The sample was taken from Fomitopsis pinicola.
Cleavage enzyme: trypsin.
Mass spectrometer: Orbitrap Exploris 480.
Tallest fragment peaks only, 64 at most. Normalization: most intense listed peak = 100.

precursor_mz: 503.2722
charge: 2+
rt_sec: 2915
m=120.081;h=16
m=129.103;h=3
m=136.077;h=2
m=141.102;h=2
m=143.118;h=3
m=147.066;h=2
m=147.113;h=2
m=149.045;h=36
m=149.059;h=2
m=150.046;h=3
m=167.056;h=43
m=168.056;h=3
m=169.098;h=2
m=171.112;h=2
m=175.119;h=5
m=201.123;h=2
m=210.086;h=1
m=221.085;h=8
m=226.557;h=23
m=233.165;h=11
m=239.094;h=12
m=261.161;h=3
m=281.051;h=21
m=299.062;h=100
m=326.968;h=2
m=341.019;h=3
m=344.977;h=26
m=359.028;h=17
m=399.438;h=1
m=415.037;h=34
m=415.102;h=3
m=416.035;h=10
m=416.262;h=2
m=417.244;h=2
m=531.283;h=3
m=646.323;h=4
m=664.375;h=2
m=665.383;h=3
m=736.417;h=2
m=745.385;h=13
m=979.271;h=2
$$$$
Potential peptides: {"FIVDDQIR": "fairly high, 90%"}
Explained intensity: 13%
Bond coverage: 5 of 7
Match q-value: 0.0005
Order taken from the database: F1-I2, Q6-I7
Annotation:
120.08  F immonium
745.39  y6
233.17  a2
175.12  y1
646.32  y5
531.28  y4
261.16  b2
416.26  y3